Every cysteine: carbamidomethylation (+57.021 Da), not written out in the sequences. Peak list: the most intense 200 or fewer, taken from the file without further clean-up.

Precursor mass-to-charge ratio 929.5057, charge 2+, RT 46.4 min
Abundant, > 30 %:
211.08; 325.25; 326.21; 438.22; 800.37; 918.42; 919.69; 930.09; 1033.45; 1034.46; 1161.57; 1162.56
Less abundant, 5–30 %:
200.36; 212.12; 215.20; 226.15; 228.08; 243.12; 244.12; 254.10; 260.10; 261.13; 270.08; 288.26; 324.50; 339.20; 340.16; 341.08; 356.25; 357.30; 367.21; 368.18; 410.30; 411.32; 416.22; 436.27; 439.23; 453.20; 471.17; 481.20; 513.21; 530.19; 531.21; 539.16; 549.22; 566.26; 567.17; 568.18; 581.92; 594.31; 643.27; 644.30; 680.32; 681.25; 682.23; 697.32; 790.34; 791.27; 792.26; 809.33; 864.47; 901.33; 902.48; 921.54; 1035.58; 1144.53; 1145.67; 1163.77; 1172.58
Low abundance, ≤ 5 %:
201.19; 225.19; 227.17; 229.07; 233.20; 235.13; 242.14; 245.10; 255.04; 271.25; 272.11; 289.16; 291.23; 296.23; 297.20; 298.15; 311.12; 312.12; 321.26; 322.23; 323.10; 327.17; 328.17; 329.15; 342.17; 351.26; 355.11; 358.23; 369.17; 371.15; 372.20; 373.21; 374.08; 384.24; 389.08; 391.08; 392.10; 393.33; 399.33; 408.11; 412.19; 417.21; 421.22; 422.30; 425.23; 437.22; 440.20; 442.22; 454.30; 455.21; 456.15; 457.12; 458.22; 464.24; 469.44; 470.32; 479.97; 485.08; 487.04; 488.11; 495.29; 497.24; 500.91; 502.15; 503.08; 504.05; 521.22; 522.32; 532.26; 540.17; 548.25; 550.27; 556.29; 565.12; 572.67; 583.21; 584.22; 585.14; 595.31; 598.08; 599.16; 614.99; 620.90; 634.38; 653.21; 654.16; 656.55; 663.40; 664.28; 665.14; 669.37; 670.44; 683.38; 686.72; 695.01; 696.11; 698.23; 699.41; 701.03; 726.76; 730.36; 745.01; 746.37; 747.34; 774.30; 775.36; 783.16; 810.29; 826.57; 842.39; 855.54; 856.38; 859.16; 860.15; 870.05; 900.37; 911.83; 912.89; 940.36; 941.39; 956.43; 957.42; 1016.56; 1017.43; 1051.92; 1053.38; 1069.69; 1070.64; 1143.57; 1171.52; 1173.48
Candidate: MKPINIQDQFLNQIR
Assignment confidence: 0.99
Modified residues: none
Calculated mass: 1856.9931 Da
Matched intensity: 26%
Cleavages seen: 10 of 14
Observed mass: 1856.997 Da
Residues the ladder does not order: M1-K2, P3-N5, I14-R15
Peaks accounted for:
| m/z | ion |
|---|---|
| 243.12 | b2-NH3 |
| 260.10 | b2 |
| 288.26 | y2 |
| 339.20 | b3-H2O |
| 416.22 | y3 |
| 417.21 | y3 M+1 |
| 442.22 | a4 |
| 453.20 | b4-NH3 |
| 530.19 | y4 |
| 556.29 | a5 |
| 566.26 | b5-H2O |
| 567.17 | b5-NH3 |
| 568.18 | b5-NH3 M+1 |
| 584.22 | b5 |
| 643.27 | y5 |
| 644.30 | y5 M+1 |
| 669.37 | a6 |
| 680.32 | b6-NH3 |
| 697.32 | b6 |
| 790.34 | y6 |
| 800.37 | y13^2 |
| 918.42 | y7 |
| 940.36 | b8 |
| 941.39 | b8 M+1 |
| 1033.45 | y8 |
| 1144.53 | y9-NH3 |
| 1161.57 | y9 |

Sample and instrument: Sample origin: Bacillus subtilis subsp. subtilis NCIB 3610 = ATCC 6051 = DSM 10. Conditions of this sample: strain: NCIB 3610; material: pellicle biofilm cells; time: 28 h. Enzyme: trypsin. Ions fragmented via HCD. Fragment tolerance: 0.5 m/z.